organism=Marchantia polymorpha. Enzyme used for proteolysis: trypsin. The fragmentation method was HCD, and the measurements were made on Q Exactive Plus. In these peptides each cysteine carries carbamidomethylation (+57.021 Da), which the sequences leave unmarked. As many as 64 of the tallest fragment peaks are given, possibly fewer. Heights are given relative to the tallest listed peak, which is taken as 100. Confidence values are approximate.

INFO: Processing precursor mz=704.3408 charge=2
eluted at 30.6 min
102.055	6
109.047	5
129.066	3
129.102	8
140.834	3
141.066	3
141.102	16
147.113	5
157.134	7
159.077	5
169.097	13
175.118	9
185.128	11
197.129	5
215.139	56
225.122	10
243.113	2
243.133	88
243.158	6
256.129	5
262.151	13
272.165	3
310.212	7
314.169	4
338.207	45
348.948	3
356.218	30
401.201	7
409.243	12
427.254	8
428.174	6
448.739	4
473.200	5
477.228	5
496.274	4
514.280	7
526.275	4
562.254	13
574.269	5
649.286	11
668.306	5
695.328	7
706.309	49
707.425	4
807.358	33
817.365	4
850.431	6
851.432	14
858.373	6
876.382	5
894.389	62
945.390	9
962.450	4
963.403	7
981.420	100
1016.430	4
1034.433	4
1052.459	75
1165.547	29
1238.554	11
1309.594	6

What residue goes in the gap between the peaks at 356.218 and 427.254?
Between the peaks lies a gap of 71.036, matching alanine (A), for which the residue mass is 71.037.

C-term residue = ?
That is arginine (R).

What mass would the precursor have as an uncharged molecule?
Neutral mass: 1406.667 Da; formula: (m/z − 1.00728) × 2.

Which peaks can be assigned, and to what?
- 175.118: y_1
- 262.151: y_2
- 562.254: y_5
- 649.286: y_6
- 706.309: y_7
- 807.358: y_8
- 894.389: y_9
- 981.420: y_10
- 1052.459: y_11
- 1165.547: y_12
- 243.133: b_2
- 356.218: b_3
- 427.254: b_4
- 876.382: y_9-H2O
- 963.403: y_10-H2O
- 574.269: y_12-H2O^2
- 225.122: b_2-H2O
- 338.207: b_3-H2O
- 409.243: b_4-H2O
- 496.274: b_5-H2O
- 102.055: a_1
- 215.139: a_2
- 695.328: p-H2O^2
- 141.066: internal AS-H2O
- 157.134: internal LA-CO
- 159.077: internal AS
- 185.128: internal LA

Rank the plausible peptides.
{"ELLASSTGSGNESR": "99%"}